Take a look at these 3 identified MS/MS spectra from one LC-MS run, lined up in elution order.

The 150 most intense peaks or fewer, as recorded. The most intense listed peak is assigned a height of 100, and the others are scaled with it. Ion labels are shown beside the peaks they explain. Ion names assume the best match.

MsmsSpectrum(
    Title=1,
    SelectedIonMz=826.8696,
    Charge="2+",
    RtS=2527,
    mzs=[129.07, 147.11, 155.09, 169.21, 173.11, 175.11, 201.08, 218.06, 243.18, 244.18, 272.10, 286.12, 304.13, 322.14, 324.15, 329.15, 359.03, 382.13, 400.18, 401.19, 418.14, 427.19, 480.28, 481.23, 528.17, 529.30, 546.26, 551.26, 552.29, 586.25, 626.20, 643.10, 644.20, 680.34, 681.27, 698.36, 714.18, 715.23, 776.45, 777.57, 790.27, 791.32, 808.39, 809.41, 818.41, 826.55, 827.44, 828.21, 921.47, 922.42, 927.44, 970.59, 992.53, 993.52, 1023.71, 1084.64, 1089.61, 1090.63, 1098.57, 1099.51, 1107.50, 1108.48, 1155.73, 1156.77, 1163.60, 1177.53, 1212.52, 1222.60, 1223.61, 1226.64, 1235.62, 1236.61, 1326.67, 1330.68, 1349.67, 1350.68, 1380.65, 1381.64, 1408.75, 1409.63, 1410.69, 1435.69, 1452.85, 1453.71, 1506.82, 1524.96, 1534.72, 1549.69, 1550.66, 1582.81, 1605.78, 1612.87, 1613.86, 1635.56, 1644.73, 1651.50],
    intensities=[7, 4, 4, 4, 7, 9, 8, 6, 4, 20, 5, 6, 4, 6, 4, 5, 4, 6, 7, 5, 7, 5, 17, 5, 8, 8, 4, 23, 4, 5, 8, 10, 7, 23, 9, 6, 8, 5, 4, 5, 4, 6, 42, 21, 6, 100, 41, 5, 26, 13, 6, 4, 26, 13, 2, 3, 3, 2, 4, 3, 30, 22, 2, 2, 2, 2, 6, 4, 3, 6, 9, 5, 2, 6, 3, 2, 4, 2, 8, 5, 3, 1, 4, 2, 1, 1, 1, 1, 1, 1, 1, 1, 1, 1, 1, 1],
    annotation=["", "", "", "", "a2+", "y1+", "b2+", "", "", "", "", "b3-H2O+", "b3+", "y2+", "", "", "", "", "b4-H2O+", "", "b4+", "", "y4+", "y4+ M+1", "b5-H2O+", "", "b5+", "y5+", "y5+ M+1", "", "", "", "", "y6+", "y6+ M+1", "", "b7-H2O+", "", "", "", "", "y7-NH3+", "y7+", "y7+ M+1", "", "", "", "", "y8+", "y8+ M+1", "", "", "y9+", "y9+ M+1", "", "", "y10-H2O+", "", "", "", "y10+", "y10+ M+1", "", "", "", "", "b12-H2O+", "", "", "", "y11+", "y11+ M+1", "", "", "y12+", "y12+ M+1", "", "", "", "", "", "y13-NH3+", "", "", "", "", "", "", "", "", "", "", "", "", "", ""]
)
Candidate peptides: {"EACNQDALQEAGTFR": "90%"}
Taxon: Homo sapiens

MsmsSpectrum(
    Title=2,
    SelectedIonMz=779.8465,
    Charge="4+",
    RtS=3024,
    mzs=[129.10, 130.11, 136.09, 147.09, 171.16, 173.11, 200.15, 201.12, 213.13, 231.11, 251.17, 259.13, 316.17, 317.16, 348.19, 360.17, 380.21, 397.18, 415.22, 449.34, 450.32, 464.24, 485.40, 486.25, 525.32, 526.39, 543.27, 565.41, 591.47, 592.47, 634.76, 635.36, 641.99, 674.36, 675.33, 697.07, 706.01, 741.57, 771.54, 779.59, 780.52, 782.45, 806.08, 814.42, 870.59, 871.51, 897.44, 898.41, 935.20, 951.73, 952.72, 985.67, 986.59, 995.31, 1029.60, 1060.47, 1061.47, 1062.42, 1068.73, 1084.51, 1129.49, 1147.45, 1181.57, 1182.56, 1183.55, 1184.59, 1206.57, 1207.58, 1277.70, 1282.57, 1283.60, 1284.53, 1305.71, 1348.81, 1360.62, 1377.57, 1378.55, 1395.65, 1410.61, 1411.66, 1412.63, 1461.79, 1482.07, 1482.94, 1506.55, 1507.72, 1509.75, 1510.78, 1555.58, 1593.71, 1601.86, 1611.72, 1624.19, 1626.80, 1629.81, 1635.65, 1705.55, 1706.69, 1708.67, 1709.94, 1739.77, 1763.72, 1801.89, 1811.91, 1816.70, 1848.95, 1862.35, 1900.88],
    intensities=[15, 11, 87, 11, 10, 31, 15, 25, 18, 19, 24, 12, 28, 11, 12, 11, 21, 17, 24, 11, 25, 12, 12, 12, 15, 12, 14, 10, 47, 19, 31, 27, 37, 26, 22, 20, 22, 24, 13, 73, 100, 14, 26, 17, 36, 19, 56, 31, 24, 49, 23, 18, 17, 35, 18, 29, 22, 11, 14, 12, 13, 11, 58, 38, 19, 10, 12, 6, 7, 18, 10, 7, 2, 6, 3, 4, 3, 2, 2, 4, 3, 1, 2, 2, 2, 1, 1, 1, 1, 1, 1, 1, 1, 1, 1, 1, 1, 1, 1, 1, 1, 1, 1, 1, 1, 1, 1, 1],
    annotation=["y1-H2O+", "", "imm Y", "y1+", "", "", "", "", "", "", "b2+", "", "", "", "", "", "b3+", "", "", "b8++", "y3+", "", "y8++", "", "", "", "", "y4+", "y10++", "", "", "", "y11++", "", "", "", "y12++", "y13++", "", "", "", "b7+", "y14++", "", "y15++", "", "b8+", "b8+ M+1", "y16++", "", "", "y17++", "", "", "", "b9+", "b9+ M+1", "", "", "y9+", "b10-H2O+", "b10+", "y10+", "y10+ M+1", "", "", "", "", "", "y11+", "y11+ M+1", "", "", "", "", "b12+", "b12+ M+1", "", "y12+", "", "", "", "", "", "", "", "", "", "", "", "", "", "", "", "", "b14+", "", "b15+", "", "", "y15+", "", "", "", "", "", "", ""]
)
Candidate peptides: {"IHELSSDDYSTEEEAQTPDCSITDFRK": "90%"}
Taxon: Homo sapiens

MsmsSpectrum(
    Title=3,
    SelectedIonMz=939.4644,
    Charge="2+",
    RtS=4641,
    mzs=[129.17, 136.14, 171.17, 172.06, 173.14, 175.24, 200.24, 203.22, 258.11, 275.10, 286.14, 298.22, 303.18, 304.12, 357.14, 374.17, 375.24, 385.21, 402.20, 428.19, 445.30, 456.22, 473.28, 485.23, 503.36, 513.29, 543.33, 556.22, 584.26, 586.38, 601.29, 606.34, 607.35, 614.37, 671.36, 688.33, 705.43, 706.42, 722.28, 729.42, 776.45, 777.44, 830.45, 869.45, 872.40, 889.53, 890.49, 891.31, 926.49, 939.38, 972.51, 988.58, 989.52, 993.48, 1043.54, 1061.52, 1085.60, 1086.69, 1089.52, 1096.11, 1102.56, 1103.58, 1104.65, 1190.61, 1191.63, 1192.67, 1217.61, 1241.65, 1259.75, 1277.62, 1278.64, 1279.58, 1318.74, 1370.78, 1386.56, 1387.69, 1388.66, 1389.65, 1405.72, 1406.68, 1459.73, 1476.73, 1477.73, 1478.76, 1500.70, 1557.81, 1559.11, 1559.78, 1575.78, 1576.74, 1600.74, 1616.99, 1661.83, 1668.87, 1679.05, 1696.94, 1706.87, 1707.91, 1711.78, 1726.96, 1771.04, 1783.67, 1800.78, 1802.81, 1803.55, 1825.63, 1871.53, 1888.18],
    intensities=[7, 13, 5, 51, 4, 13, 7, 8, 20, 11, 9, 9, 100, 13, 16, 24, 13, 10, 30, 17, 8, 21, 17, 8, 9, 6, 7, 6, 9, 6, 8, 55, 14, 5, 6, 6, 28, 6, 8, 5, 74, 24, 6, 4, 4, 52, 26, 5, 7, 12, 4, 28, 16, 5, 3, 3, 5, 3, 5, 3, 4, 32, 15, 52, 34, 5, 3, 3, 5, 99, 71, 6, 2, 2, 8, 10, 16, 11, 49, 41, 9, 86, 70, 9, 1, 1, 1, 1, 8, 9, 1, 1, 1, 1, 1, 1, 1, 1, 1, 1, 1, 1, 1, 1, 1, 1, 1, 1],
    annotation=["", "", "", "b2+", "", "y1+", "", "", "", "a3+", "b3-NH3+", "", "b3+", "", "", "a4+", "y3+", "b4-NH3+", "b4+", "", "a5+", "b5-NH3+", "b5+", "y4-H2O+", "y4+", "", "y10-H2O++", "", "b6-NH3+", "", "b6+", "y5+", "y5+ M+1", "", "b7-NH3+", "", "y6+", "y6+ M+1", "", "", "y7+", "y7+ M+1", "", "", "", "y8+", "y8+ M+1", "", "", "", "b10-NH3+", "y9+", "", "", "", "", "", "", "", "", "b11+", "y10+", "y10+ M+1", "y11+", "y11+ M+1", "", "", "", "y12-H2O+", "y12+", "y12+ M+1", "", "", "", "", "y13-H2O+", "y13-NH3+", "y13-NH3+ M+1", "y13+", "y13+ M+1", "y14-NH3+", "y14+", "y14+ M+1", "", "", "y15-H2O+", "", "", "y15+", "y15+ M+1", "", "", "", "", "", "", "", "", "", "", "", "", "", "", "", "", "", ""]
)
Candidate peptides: {"GNMVAQSSDVIAVCQSLR": "90%"}
Taxon: Homo sapiens

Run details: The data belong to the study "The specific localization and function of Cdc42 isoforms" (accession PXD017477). Sample: Homo sapiens. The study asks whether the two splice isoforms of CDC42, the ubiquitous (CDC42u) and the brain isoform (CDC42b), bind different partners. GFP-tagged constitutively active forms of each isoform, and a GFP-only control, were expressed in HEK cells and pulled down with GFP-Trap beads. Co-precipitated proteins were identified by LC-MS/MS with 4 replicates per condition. GFP-Trap pull-down from transfected HEK cell lysates, on-bead trypsin/LysC digestion, C18 StageTip desalting; nanoLC C18 50 cm, 100 min gradient, Orbitrap Fusion with HCD and ion-trap MS/MS; Sequest HT/Proteome Discoverer search results (.msf). The sample: strain: HEK; material: cell lysate; extract: GFP-Trap immunoprecipitation, on-bead trypsin/LysC digest; time: 2 days after transfection. The digesting enzyme was trypsin. Peptides were fragmented with HCD and the spectra were recorded on Orbitrap Fusion. Expect fragment mass errors of up to 0.5 m/z.